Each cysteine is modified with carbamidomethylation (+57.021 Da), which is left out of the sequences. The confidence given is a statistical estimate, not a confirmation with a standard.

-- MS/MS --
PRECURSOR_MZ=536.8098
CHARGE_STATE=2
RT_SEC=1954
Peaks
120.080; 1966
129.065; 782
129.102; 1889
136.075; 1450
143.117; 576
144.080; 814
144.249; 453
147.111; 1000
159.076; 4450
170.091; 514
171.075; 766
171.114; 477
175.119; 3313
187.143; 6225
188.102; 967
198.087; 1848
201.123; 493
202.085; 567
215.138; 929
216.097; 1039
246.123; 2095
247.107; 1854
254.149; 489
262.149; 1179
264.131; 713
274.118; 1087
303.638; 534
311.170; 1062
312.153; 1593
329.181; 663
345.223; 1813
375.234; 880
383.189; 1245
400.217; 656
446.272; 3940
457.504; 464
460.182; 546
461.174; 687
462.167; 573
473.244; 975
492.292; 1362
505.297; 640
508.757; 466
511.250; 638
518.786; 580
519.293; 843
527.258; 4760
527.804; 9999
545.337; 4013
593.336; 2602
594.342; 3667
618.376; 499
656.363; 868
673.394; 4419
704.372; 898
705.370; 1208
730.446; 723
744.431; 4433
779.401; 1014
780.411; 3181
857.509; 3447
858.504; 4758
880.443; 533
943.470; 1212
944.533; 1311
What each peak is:
| m/z | ion |
|---|---|
| 175.12 | y1 +R |
| 262.15 | y2 +S |
| 375.23 | y3 +L |
| 446.27 | y4 +A |
| 545.34 | y5 +V |
| 673.39 | y6 +Q |
| 744.43 | y7 +A |
| 857.51 | y8 +L |
| 944.53 | y9 +S |
| 216.10 | b2 +QS |
| 329.18 | b3 +L |
| 400.22 | b4 +A |
| 656.36 | y6-NH3 |
| 198.09 | b2-H2O |
| 311.17 | b3-H2O |
| 312.15 | b3-NH3 |
| 383.19 | b4-NH3 |
| 511.25 | b5-NH3 |
| 188.10 | a2 |
| 527.80 | prec-H2O^2 |
| 143.12 | int(VA-CO) |
| 171.11 | int(VA) |
| 201.12 | int(SL) |
Putative peptide: QSLAQVALSR - high
Formula: C45H81N15O15
Monoisotopic mass: 1071.6037 Da
Precursor error: +1.3 ppm
Intensity explained: 44%
Cleavages seen: 9 of 9

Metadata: The analysed material came from Caenorhabditis elegans. Sample conditions: material: embryos; treatment: heat stress (26 °C); extract: GFP-Trap immunoprecipitation. Digestion: trypsin. MS/MS on Orbitrap Exploris 480, fragmentation by HCD.